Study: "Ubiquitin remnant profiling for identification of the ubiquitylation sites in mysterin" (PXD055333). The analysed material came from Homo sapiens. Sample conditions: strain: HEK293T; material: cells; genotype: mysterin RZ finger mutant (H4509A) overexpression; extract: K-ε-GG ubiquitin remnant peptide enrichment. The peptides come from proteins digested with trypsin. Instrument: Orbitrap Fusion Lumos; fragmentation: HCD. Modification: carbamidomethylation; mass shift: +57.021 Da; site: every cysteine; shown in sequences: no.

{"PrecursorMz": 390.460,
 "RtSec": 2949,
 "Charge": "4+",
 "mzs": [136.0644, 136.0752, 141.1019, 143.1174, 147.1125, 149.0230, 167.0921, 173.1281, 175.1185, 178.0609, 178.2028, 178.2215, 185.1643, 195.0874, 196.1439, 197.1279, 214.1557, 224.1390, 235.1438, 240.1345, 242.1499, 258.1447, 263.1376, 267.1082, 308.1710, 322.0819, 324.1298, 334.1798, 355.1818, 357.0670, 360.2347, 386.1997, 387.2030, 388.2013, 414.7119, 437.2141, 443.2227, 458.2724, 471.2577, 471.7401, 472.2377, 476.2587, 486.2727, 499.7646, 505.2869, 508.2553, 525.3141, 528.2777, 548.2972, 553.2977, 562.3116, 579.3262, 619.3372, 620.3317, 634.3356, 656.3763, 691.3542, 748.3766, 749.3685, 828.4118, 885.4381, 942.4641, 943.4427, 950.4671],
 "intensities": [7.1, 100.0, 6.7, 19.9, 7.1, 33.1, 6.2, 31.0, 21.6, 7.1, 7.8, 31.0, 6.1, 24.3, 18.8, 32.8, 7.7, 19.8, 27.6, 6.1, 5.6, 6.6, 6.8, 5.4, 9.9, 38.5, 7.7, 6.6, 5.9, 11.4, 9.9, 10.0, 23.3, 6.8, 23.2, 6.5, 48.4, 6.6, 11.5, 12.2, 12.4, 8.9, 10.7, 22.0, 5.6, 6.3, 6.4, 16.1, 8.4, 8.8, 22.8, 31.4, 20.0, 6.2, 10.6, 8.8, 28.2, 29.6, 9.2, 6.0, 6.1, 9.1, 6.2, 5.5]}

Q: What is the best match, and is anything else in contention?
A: QLYVLGHEAMK[GG]R - 99%

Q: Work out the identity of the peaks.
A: 136.08 = imm(Y), 175.12 = y1, 214.16 = a2, 224.14 = b2-H2O, 242.15 = b2, 308.17 = int LGH, 324.13 = int GHE, 386.20 = precursor-NH3⁴⁺, 387.20 = b3-H2O, 437.21 = int LGHE, 443.22 = y6²⁺, 471.74 = y7²⁺, 472.24 = y7²⁺ M+1, 486.27 = b4-H2O, 528.28 = y8²⁺, 548.30 = y3, 619.34 = y4, 656.38 = b6-H2O, 748.38 = y5, 885.44 = y6, 942.46 = y7

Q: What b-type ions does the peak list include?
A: b2.

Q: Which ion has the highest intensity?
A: It is imm(Y) at m/z 136.0752: the immonium ion of tyrosine.

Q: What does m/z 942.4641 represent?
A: m/z 942.4641 represents y7, namely the last 7 residues (GHEAMKR), charge 1+.

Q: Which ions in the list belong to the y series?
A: y1, y3, y4, y5, y6, y7 and y8.